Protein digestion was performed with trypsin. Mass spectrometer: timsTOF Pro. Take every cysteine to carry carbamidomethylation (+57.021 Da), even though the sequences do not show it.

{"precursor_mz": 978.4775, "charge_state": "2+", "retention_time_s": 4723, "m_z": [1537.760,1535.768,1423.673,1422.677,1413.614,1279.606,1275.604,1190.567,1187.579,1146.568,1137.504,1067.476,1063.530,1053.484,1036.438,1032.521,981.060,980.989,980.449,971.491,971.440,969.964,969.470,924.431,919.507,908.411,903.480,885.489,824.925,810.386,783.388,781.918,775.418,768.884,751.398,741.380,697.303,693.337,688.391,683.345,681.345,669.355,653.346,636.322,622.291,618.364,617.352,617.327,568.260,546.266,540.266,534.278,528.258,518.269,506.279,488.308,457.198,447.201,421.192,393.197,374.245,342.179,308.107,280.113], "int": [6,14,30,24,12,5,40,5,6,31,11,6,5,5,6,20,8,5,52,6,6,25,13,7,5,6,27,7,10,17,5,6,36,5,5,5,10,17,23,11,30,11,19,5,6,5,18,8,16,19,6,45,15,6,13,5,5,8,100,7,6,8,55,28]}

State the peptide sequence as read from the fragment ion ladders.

The 2+ precursor at m/z 978.4775 corresponds to a neutral mass of 1954.940 Da.

y ladder from the C-terminus, baseline water + proton = 19.018:
y? 488.308: +469.290 = a gap (residues unknown)
y? 617.352: +129.044 = E
y? 688.391: +71.039 = A
y? 775.418: +87.027 = S
y? 903.480: +128.062 = Q
y? 1032.521: +129.041 = E
y? 1146.568: +114.047 = N
y? 1275.604: +129.036 = E
y? 1422.677: +147.073 = F
y? 1535.768: +113.091 = L/I
From: last y ion; to: whole peptide (MH+); difference: 420.18 = a gap (residues unknown)

In the b series, reading runs from the N-terminus and begins at a proton (1.007):
b2 308.107: +307.100 = tentatively C(+57.02) + F, order unknown
b3 421.192: +113.085 = L/I
b4 534.278: +113.086 = L/I
b5 681.345: +147.067 = F
b6 810.386: +129.041 = E
b7 924.431: +114.045 = N
b8 1053.484: +129.053 = E

What the steps support is [gap 307.100]LLFENEQSAE[gap 469.290]; they leave the rest open. L stands for leucine or isoleucine, which have the same mass.

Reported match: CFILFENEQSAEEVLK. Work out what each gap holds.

307.100 Da is C(+57.02)F, whose residues add up to 307.099.
469.290 Da is EVLK, whose residues add up to 469.290.
Whole peptide: calculated 1954.935 Da, measured 1954.940.

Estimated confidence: 0.99
Peaks accounted for: 421.192 is b3; 308.107 is b2; 534.278 is b4; 1275.604 is y11; 775.418 is y7; 1146.568 is y10; 1423.673 is y12 isotope; 681.345 is b5; 280.113 is a2; 903.480 is y8; 969.964 is prec-17^2+; 1422.677 is y12; 688.391 is y6; 1032.521 is y9; 653.346 is a5; 617.352 is y5; 810.386 is b6; 1535.768 is y13; 969.470 is prec-18^2+; 506.279 is a4; 824.925 is y14^2+; 924.431 is b7; 393.197 is a3; 374.245 is internal-FIL; 1036.438 is b8-17; 488.308 is y4; 1053.484 is b8